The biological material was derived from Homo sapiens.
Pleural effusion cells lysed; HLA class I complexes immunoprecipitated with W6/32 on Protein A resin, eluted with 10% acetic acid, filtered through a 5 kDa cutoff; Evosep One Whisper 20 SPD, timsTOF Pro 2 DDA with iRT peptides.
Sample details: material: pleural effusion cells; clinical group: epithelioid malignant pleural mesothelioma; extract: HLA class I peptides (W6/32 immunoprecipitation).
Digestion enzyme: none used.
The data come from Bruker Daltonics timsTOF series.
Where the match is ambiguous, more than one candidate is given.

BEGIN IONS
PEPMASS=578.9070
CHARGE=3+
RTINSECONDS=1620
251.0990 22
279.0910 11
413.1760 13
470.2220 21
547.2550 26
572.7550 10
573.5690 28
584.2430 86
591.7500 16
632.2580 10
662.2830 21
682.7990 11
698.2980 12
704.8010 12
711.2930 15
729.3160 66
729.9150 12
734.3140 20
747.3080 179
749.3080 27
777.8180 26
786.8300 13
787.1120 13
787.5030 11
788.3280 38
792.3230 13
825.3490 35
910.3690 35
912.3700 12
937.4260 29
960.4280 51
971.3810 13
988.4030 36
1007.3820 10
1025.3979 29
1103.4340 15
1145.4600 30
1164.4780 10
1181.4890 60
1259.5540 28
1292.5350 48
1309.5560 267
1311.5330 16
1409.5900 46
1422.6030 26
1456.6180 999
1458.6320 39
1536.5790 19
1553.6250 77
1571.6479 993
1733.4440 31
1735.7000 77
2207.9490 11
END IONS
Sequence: YDFQRDYYDRMY
Estimated probability: 99%
PTMs: none | Elemental formula: C79H103N19O24S | Backbone bonds with an ion: 10 of 11 | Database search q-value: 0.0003 | From protein: Heterogeneous nuclear ribonucleoproteins C1/C2 (HNRNPC, P07910) | Position in protein: 126-137 | Order not shown by the fragments: D9-R10
Marked peaks: 584.2430 -> y4, 747.3080 -> y5, 910.3690 -> y6, 1025.3979 -> y7, 1181.4890 -> y8, 1309.5560 -> y9, 1456.6180 -> y10, 1571.6479 -> y11, 279.0910 -> b2, 825.3490 -> b6, 413.1760 -> b6^2, 988.4030 -> b7, 1422.6030 -> b10, 1553.6250 -> b11, 1007.3820 -> y7-H2O, 1164.4780 -> y8-NH3, 1292.5350 -> y9-NH3, 777.8180 -> y11-NH3^2, 971.3810 -> b7-NH3, 1536.5790 -> b11-NH3, 251.0990 -> a2, 547.2550 -> int(DFQR)